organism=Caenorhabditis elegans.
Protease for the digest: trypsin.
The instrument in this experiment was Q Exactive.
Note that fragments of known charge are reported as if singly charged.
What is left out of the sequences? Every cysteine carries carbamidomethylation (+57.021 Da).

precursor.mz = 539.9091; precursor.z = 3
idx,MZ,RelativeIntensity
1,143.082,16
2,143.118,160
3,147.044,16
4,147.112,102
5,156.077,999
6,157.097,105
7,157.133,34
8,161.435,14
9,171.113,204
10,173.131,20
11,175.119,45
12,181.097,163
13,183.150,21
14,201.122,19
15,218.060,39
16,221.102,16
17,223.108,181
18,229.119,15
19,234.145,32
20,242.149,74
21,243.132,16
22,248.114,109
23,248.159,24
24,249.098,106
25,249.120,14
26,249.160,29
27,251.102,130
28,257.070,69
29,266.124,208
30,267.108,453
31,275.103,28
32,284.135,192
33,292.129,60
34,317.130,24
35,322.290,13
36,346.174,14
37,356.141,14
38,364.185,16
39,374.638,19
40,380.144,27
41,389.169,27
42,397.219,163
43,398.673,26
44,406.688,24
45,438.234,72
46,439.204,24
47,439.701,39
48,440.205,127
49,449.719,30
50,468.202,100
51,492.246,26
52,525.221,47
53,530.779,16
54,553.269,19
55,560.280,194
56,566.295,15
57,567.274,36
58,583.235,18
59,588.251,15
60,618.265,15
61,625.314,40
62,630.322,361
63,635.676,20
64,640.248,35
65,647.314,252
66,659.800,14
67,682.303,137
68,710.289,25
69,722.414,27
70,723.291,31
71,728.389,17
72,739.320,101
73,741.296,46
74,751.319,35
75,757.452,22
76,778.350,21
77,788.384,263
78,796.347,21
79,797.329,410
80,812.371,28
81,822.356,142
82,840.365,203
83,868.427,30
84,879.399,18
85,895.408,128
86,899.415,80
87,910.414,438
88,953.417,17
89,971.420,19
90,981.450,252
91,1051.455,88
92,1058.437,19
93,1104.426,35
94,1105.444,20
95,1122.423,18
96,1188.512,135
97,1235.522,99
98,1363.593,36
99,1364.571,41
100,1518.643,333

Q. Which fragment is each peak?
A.
y1 +H	156.077
y2 +Q	284.135
y3 +I	397.219
y4 +Y	560.280
y5 +S	647.314
y6 +M	778.350
y7 +T	879.399
y7++	440.205
y9 +GN[Deamidated]	1051.455
y10 +H	1188.512
y13 +GCL	1518.643
b2 +VG	157.097
b3 +C	317.130
b5 +LH	567.274
b7 +GN[Deamidated]	739.320
b8 +T	840.365
b10 +MS	1058.437
y2-H2O	266.124
y2-NH3	267.108
y13-NH3++	751.319
b8-H2O	822.356
a8	812.371
internal GC	218.060
internal SY-CO	223.108
internal IQ	242.149
internal SY	251.102
internal SYI-H2O	346.174
internal SYI	364.185
internal GCLH	468.202
internal SYIQ	492.246

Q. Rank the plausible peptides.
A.
#1 VGCLHGN[Deamidated]TMSYIQH (confidence 98%)

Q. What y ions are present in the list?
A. y1, y2, y3, y4, y5, y6, y7, y9, y10 and y13.

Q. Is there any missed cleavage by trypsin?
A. None.